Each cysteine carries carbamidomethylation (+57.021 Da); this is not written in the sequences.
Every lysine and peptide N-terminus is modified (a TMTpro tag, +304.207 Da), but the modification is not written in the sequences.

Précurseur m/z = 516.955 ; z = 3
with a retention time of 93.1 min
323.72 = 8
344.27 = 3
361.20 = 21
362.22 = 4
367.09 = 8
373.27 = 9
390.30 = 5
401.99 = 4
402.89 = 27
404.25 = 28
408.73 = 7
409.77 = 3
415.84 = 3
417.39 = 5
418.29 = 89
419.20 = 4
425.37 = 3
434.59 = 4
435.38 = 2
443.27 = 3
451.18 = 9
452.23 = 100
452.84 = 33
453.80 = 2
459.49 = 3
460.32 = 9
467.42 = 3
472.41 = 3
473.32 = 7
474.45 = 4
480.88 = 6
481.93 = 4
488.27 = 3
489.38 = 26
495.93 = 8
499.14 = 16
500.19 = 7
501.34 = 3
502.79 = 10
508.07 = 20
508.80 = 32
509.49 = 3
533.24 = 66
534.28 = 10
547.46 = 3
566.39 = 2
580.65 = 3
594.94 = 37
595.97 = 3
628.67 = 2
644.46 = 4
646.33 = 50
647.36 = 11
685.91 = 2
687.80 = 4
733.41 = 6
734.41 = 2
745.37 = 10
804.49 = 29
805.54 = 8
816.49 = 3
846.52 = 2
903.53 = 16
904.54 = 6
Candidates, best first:
1) ELWAVLN(deam)GWR (high)
Modifications: deamidation on N7
Chemical formula: C67[13C]7H110N16[15N]2O18
Matched intensity: 67%
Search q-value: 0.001
Protein: Sorcin (SRI, P30626)
Position in protein: 97-106
Protein's organism: Homo sapiens
Identified fragments:
- 452.23: b5²⁺
- 418.29: y3
- 533.24: y4
- 646.33: y5
- 594.94: b8²⁺
- 508.80: b6²⁺
- 804.49: b4
- 402.89: b4²⁺
- 361.20: y2
- 903.53: b5
- 647.36: y5+i
- 745.37: y6
- 534.28: y4+i
- 373.27: y6²⁺
- 323.72: y5²⁺
- 805.54: b4+i
- 408.73: y7²⁺
- 904.54: b5+i
- 733.41: b3
- 419.20: y3+i
- 362.22: y2+i
- 547.46: b2
- 816.49: y7
- 734.41: b3+i

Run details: Taxonomy: Homo sapiens. Sample conditions: material: retina (macular punch inferior to fovea); mixed in multiplex: post-mortem interval 12 h and 18 h, 7 donors; fraction: high pH fraction 30% acetonitrile. Protein digestion was performed with trypsin. Instrument: Orbitrap Eclipse (fragmentation by CID). Fragment m/z values are accurate only to about 0.5.